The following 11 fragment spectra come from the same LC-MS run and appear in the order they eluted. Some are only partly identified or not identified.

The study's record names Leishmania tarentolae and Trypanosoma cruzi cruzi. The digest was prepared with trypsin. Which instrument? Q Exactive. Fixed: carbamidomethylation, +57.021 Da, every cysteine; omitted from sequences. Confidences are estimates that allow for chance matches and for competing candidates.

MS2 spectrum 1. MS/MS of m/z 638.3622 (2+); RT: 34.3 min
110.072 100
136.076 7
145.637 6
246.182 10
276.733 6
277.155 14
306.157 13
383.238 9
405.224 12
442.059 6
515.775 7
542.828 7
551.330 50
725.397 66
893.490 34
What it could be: {"RPLATADPAHVK": "highly likely"}
Chemical formula: C56H94N18O16 | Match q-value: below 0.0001 | Source protein: Uncharacterized protein (LtaPh_1504100, A0A640KC04) | Taxon: Leishmania tarentolae
Identified fragments: H immonium at 110.072, y(2) at 246.182, internal-PAH at 306.157, y(3) at 383.238, internal-PAHV at 405.224, b(10)++ at 515.775, y(5) at 551.330, b(7) at 725.397, b(9) at 893.490

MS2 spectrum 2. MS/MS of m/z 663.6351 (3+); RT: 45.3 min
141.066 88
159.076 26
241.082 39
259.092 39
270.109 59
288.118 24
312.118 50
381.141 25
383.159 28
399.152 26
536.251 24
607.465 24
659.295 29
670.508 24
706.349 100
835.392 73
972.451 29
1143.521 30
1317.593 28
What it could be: {"GTEEAALSSGNHESASAQSR": "highly likely"}
Chemical formula: C77H125N27O35 | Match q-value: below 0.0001 | Source protein: Uncharacterized protein (LtaPh_1612200, A0A640KCQ4) | Taxon: Leishmania tarentolae
Identified fragments: b(2)-H2O at 141.066, b(2) at 159.076, internal-EE-H2O at 241.082, internal-EE at 259.092, b(3)-H2O at 270.109, b(3) at 288.118, b(4)-H2O at 399.152, y(13)++ at 659.295, y(7) at 706.349, y(8) at 835.392, y(9) at 972.451, y(11) at 1143.521, y(13) at 1317.593

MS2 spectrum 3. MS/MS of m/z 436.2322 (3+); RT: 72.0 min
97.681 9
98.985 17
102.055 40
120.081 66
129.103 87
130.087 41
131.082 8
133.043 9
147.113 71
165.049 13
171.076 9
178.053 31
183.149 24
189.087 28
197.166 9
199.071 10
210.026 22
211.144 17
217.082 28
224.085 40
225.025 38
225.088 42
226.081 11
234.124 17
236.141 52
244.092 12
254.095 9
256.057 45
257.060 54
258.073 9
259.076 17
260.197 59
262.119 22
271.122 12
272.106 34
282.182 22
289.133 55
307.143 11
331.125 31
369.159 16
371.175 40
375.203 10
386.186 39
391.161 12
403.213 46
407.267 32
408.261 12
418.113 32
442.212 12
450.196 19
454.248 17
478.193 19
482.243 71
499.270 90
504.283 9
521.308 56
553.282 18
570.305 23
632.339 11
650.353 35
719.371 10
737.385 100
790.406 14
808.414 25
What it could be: {"KCPIASENFLK": "almost certain"}
Chemical formula: C58H95N15O17S | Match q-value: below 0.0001 | Source protein: Cyclophilin-like protein (LtaPh_3632100, A0A640KWL3) | Taxon: Leishmania tarentolae
Identified fragments: E immonium at 102.055, F immonium at 120.081, y(1)-H2O at 129.103, y(1)-NH3 at 130.087, C(cam) immonium at 133.043, y(1) at 147.113, internal-PI-CO at 183.149, internal-SE-CO at 189.087, internal-SE-H2O at 199.071, internal-PI at 211.144, internal-SE at 217.082, internal-EN-H2O at 226.081, internal-NF-CO at 234.124, internal-EN at 244.092, y(2) at 260.197, internal-NF at 262.119, b(2)-H2O at 271.122, b(2)-NH3 at 272.106, internal-PIA at 282.182, b(2) at 289.133, internal-SEN at 331.125, b(3)-NH3 at 369.159, internal-CPI at 371.175, internal-NFL at 375.203, b(3) at 386.186, internal-ENF at 391.161, y(3) at 407.267, internal-CPIA at 442.212, internal-SENF at 478.193, b(4)-NH3 at 482.243, b(4) at 499.270, y(4)-NH3 at 504.283, y(4) at 521.308, b(5)-NH3 at 553.282, b(5) at 570.305, y(5)-H2O at 632.339, y(5) at 650.353, y(6)-H2O at 719.371, y(6) at 737.385, y(7)-H2O at 790.406, y(7) at 808.414

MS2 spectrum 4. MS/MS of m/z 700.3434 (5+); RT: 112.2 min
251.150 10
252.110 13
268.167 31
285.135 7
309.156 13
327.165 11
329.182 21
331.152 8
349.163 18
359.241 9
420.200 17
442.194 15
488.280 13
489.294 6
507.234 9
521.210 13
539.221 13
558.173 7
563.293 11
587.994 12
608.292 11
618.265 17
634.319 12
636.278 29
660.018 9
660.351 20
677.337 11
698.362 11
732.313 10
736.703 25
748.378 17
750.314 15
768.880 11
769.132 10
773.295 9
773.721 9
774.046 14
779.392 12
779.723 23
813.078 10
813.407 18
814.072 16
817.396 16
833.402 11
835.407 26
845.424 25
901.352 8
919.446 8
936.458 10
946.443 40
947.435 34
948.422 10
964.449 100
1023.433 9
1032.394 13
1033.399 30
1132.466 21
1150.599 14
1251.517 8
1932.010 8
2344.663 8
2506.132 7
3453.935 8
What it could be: {"TLNPHNASEPTQDDTDYLSAERVALRDELAR": "highly likely"}
Chemical formula: C146H233N45O55 | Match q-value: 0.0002 | Source protein: Uncharacterized protein (LtaPh_1500700, A0A640KBX9) | Taxon: Leishmania tarentolae
Identified fragments: internal-HN at 252.110, internal-PTQ-H2O at 309.156, internal-PTQ at 327.165, b(3) at 329.182, internal-NPH at 349.163, y(3) at 359.241, internal-PHNA at 420.200, internal-PTQD at 442.194, y(4) at 488.280, internal-PHNAS at 507.234, b(5) at 563.293, y(15)+++ at 587.994, internal-PHNASE at 636.278, y(17)+++ at 660.018, y(17)+++ 13C at 660.351, b(6) at 677.337, y(18)+++ at 698.362, y(19)+++ at 736.703, b(7) at 748.378, y(20)+++ at 779.392, y(20)+++ 13C at 779.723, y(21)+++ at 813.078, y(21)+++ 13C at 813.407, b(8)-H2O at 817.396, b(8) at 835.407, y(22)+++ at 845.424, a(9) at 936.458, b(9)-H2O at 946.443, b(9)-NH3 at 947.435, b(9) at 964.449

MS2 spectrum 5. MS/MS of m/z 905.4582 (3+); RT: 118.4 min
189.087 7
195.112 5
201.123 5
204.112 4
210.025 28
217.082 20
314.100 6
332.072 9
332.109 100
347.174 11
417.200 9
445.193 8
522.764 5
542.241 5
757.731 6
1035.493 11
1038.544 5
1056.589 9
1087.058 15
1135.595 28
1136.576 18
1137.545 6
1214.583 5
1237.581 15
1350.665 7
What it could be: {"SEDLPPPSLNAERHDLGLEMQLPR": "highly likely"}
Chemical formula: C116H188N34O39S | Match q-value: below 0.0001 | Source protein: Uncharacterized protein (LtaPh_1911500, A0A640KEZ5) | Taxon: Leishmania tarentolae
Identified fragments: a(2) at 189.087, internal-PP at 195.112, internal-SL at 201.123, b(2) at 217.082, b(3)-H2O at 314.100, b(3) at 332.109, a(4) at 417.200, b(4) at 445.193, b(5) at 542.241, y(18)++ at 1038.544, y(9) at 1056.589, y(19)++ at 1087.058, y(20)++ at 1135.595

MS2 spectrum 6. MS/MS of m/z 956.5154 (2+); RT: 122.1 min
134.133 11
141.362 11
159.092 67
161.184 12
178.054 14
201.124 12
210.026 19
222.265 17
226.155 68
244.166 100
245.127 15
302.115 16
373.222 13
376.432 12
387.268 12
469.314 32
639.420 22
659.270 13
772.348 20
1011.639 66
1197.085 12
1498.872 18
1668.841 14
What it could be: {"EVWDELEPFKGLPKPK": "highly likely"}
Chemical formula: C91H138N20O25 | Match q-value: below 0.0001 | Source protein: Uncharacterized protein (LtaPh_3629800, A0A640KV11) | Taxon: Leishmania tarentolae
Identified fragments: W immonium at 159.092, a(2) at 201.124, y(2)-H2O at 226.155, y(2) at 244.166, internal-PF at 245.127, internal-WD at 302.115, internal-PFK at 373.222, y(4) at 469.314, y(6) at 639.420, b(5) at 659.270, b(6) at 772.348, y(9) at 1011.639

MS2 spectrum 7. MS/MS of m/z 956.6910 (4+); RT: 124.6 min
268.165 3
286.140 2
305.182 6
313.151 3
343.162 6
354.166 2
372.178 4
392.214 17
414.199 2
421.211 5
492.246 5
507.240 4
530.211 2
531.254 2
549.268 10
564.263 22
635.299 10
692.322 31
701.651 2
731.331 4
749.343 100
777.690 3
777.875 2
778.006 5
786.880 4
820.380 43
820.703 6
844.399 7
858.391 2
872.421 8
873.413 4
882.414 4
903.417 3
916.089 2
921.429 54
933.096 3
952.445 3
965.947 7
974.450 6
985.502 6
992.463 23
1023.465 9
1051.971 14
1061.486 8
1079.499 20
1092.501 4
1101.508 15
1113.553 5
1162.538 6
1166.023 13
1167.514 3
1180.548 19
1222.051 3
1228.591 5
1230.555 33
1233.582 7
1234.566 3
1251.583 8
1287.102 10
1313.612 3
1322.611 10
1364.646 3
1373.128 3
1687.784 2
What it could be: {"KYEAGPPELQDKSEDGWDGVEELATSATAGGAGDSSAK": "almost certain"}
Chemical formula: C161H247N43O65 | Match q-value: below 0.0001 | Source protein: Ribosomal protein L9 domain-containing protein (LtaPh_0802300, A0A640K9C0) | Taxon: Leishmania tarentolae
Identified fragments: internal-GVE at 286.140, y(3) at 305.182, internal-EEL-H2O at 354.166, internal-EEL at 372.178, y(4) at 392.214, b(3) at 421.211, b(4) at 492.246, y(5) at 507.240, b(5)-H2O at 531.254, b(5) at 549.268, y(6) at 564.263, y(7) at 635.299, y(8) at 692.322, b(19)+++ at 701.651, y(9)-H2O at 731.331, y(9) at 749.343, b(21)+++ at 777.690, b(14)-H2O++ at 777.875, b(14)++ at 786.880, y(10) at 820.380, b(22)+++ at 820.703, b(15)++ at 844.399, b(23)+++ at 858.391, b(8) at 872.421, y(11)-H2O at 903.417, y(11) at 921.429, precursor-NH3++++ at 952.445, b(17)++ at 965.947, y(12)-H2O at 974.450, b(9) at 985.502, y(12) at 992.463, b(18)++ at 1023.465, b(19)++ at 1051.971, y(13)-H2O at 1061.486, y(13) at 1079.499, y(33)+++ at 1092.501, b(20)++ at 1101.508, b(10) at 1113.553, y(14)-H2O at 1162.538, b(21)++ at 1166.023, y(14) at 1180.548, b(22)-NH3++ at 1222.051, b(11) at 1228.591, b(22)++ at 1230.555, y(15)-H2O at 1233.582, y(15)-NH3 at 1234.566, y(15) at 1251.583, b(23)++ at 1287.102, b(24)-H2O++ at 1313.612, b(24)++ at 1322.611, b(25)++ at 1373.128, b(15) at 1687.784

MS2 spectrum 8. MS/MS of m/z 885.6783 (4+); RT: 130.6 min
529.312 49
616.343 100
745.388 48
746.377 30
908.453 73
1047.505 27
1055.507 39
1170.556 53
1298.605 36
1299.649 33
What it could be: {"GAVPHTSHHWTALVPTYSGLEQDFYESPSAVR": "about even"}
Identified fragments: y(5) at 529.312, y(6) at 616.343, y(7) at 745.388, y(8) at 908.453, y(10) at 1170.556, y(11) at 1298.605, y(23)-H2O++ at 1299.649

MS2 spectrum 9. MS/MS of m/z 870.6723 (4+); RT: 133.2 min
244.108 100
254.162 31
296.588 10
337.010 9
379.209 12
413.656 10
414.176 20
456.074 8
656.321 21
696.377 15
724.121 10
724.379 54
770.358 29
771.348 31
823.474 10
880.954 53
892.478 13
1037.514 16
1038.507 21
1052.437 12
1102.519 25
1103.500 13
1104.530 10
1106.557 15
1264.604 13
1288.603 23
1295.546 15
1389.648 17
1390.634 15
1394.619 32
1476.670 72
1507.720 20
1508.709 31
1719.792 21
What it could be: {"GWSTWEYNRDVIPDPRPFPEPAVNNYFGR": "highly likely"}
Chemical formula: C161H223N43O45 | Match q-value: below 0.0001 | Source protein: Large ribosomal subunit protein uL23m (LtaPh_2509400, A0A640KI00) | Taxon: Leishmania tarentolae
Identified fragments: b(2) at 244.108, internal-PR at 254.162, y(3) at 379.209, b(4)-H2O at 414.176, y(5) at 656.321, internal-PRPFPE at 724.379, y(6) at 770.358, y(15)++ at 880.954, y(9) at 1037.514, b(28)+++ at 1102.519, b(10) at 1295.546, b(11) at 1394.619, b(12) at 1507.720, b(14) at 1719.792

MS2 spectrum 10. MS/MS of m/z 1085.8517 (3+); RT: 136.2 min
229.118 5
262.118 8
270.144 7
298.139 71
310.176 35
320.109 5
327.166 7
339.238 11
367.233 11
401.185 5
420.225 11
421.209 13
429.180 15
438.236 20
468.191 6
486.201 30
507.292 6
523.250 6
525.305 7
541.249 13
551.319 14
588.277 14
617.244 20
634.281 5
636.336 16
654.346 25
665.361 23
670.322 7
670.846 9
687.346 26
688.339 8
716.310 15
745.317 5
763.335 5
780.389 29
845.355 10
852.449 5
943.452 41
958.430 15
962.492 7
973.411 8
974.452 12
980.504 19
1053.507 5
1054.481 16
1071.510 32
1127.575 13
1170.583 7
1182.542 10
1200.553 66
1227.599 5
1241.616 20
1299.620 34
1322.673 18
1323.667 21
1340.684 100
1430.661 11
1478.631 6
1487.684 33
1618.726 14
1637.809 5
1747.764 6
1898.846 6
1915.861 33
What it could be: {"IGPVGTEPTQFNVPAEMGMVEQYDNLQYK": "almost certain"}
Chemical formula: C144H219N35O47S2 | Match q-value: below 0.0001 | Source protein: Uncharacterized protein (LtaPh_2706400, A0A640KK59) | Taxon: Leishmania tarentolae
Identified fragments: internal-VE at 229.118, internal-FN at 262.118, internal-PAE at 298.139, y(2) at 310.176, internal-MGM at 320.109, internal-PTQ at 327.166, a(4) at 339.238, b(4) at 367.233, y(3)-H2O at 420.225, y(3)-NH3 at 421.209, internal-PAEM at 429.180, y(3) at 438.236, internal-PAEMG at 486.201, b(6)-H2O at 507.292, b(6) at 525.305, y(4) at 551.319, internal-PTQFN at 588.277, internal-PAEMGM at 617.244, b(7)-H2O at 636.336, b(7) at 654.346, y(5) at 665.361, internal-PTQFNV at 687.346, y(6) at 780.389, b(9) at 852.449, y(7) at 943.452, y(16)++ at 958.430, b(10)-H2O at 962.492, b(10) at 980.504, y(8)-H2O at 1053.507, y(8)-NH3 at 1054.481, y(8) at 1071.510, b(11) at 1127.575, y(9)-H2O at 1182.542, y(9) at 1200.553, b(12) at 1241.616, y(10) at 1299.620, b(13)-H2O at 1322.673, b(13)-NH3 at 1323.667, b(13) at 1340.684, y(11) at 1430.661, y(12) at 1487.684, y(13) at 1618.726, b(16) at 1637.809, y(14) at 1747.764, y(16)-NH3 at 1898.846, y(16) at 1915.861

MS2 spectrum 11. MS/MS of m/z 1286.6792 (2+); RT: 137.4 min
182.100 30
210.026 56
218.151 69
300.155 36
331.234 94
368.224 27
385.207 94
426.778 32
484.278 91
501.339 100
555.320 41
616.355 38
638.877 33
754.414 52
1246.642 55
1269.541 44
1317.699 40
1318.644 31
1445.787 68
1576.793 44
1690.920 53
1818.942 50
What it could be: {"ALAEVAQAELMKATSEEALDAVLAK": "highly likely"}
Chemical formula: C111H190N28O39S | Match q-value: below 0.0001 | Source protein: 39S ribosomal protein L28, mitochondrial (LtaPh_3027400, A0A640KN30) | Taxon: Leishmania tarentolae
Identified fragments: y(2) at 218.151, internal-AEV at 300.155, y(3) at 331.234, b(4) at 385.207, b(5) at 484.278, y(5) at 501.339, b(6) at 555.320, y(6) at 616.355, b(8) at 754.414, y(12) at 1246.642, y(13) at 1317.699, y(14) at 1445.787, y(17) at 1818.942